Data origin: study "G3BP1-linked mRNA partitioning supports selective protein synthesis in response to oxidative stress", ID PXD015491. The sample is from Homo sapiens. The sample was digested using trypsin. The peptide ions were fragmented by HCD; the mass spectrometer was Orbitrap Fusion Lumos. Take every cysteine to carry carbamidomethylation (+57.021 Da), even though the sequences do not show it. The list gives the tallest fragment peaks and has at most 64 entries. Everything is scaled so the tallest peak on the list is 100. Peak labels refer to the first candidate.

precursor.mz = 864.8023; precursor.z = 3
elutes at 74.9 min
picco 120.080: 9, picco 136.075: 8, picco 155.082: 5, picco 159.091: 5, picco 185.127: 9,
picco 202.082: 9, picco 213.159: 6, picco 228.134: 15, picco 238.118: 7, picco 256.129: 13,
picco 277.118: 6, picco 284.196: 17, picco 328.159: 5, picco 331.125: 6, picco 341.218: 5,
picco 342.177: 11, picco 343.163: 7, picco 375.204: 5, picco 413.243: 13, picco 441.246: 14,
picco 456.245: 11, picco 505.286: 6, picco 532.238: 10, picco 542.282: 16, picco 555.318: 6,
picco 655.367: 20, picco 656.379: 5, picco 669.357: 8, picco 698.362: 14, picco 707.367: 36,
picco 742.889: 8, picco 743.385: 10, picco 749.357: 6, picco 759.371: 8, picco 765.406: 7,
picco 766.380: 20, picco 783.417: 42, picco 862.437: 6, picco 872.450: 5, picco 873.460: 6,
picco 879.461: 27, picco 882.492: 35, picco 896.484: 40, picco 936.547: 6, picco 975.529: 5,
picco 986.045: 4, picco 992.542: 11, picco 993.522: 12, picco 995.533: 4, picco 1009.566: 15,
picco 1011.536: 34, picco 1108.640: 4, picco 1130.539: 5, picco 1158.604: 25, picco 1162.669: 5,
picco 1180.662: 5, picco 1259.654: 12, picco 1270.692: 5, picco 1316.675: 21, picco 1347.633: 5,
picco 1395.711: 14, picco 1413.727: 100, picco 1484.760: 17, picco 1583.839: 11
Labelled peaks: 185.127 (y1), 284.196 (y2), 413.243 (y3), 542.282 (y4), 655.367 (y5), 783.417 (y6), 882.492 (y7), 1011.536 (y8), 1158.604 (y9), 1259.654 (y10), 1316.675 (y11), 1413.727 (y12), 707.367 (y12^2), 1484.760 (y13), 742.889 (y13^2), 1583.839 (y14), 228.134 (b2), 342.177 (b3), 441.246 (b4), 669.357 (b6), 896.484 (b8), 1009.566 (b9), 1108.640 (b10), 993.522 (y8-18), 1395.711 (y12-18), 698.362 (y12-18^2), 766.380 (b7-17), 879.461 (b8-17), 992.542 (b9-17), 155.082 (int PG), 213.159 (int VI), 238.118 (int PGT-18), 256.129 (int PGT), 277.118 (int FE), 341.218 (int NLI), 343.163 (int IDN), 456.245 (int IDNL), 532.238 (int PGTFE), 120.080 (Imm-F), 743.385 (y13^2 M+1)
Possible identities:
- INNVIDNLIVAPGTFEVQIEEVR[Label:13C(6)15N(4)], probability 0.99
Formula: C109[13C]6H188N26[15N]4O37
Theoretical neutral mass: 2591.3834 Da
Error: +0.6 ppm
Cleavages seen: 19 of 22
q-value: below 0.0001
Protein match: Interleukin enhancer-binding factor 2 (ILF2, Q12905)
Position in protein: 81-103